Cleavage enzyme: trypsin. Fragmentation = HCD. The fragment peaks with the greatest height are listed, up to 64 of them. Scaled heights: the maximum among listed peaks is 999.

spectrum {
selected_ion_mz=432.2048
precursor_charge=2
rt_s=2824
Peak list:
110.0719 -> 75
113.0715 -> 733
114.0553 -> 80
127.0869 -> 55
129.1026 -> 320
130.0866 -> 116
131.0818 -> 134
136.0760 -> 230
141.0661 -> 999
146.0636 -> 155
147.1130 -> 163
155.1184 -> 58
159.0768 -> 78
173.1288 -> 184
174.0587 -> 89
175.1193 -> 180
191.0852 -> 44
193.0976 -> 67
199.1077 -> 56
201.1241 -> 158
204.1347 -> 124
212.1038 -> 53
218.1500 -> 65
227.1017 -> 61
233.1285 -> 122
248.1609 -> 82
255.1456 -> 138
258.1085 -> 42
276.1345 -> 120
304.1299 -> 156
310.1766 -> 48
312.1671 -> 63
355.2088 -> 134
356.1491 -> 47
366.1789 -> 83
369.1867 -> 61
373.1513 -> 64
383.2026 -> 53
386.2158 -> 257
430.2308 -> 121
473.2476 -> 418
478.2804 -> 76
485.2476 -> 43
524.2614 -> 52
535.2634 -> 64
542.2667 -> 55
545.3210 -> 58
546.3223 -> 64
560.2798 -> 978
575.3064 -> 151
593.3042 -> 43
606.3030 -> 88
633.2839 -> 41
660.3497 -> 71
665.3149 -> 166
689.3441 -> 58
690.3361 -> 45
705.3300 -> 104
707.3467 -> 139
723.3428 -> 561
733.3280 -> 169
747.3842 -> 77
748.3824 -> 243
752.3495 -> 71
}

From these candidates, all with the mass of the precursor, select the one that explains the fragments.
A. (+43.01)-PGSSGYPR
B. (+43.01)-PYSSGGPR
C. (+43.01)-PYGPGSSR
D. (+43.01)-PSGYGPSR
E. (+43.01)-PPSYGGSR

The answer is B.

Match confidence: very high, 99%
Fragment matches:
113.0715 a1
136.0760 Y immonium
141.0661 b1
175.1193 y1
212.1038 int(GGP)
255.1456 y2-17
276.1345 a2
304.1299 b2
312.1671 y3-17
369.1867 y4-17
373.1513 b3-18
386.2158 y4
473.2476 y5
542.2667 y6-18
560.2798 y6
705.3300 y7-18
723.3428 y7